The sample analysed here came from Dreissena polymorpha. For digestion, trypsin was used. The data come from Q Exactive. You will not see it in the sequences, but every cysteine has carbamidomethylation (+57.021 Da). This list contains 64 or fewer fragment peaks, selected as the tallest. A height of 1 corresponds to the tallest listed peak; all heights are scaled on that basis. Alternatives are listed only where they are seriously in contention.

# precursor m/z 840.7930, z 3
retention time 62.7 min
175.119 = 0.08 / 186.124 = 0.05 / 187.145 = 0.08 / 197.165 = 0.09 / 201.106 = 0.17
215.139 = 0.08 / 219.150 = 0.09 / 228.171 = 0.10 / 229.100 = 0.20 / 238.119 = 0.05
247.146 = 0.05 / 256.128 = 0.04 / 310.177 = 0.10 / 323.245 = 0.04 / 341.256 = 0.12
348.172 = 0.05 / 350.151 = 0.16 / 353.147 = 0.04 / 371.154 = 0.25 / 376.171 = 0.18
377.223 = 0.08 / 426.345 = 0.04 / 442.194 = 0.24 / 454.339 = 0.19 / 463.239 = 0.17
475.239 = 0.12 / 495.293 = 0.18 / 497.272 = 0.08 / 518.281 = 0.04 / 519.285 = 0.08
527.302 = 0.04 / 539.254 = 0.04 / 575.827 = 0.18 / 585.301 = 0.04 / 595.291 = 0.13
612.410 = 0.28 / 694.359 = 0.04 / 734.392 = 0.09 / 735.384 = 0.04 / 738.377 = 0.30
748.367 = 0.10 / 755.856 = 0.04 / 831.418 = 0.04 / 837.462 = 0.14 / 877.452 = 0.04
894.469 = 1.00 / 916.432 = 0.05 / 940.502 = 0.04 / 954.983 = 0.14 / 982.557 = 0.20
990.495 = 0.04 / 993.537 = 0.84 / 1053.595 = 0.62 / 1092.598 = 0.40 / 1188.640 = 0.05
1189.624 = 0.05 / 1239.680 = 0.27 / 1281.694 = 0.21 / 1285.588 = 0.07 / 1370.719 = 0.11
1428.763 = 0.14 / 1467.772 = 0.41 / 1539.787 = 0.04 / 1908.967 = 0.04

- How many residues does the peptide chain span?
  The peptide is 24 residues long.

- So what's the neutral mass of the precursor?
  M = (m/z − 1.00728) × 3 = 2519.357 Da.

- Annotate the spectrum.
  186.124 [GK internal], 201.106 [PM-28 internal], 219.150 [FV-28 internal], 228.171 [b2], 229.100 [PM internal], 238.119 [SAP-18 internal], 247.146 [FV internal], 256.128 [SAP internal], 310.177 [y2], 323.245 [b3-18], 341.256 [b3], 371.154 [PSAD internal], 376.171 [PMF internal], 426.345 [a4], 442.194 [PSADA internal], 454.339 [b4], 475.239 [PMFV internal], 495.293 [y4], 497.272 [y9^2+], 527.302 [b11^2+], 575.827 [b12^2+], 612.410 [b6], 734.392 [y13^2+], 738.377 [y6], 877.452 [y8-17], 894.469 [y8], 940.502 [b19-17^2+], 954.983 [y18^2+], 982.557 [b10], 990.495 [y19^2+], 993.537 [y9], 1053.595 [b11], 1092.598 [y10], 1239.680 [y11], 1281.694 [b13], 1370.719 [y12], 1428.763 [b14], 1467.772 [y13], 1908.967 [y18]

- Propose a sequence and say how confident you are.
  KVIISAPSADAPMFVVGVNEGKYK
Match confidence: 99%

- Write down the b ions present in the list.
  b2, b3, b4, b6, b10, b11, b12, b13 and b14.

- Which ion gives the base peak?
  The peak at m/z 894.469 is assigned to y8, which represents the last 8 residues (GVNEGKYK), charge 1+.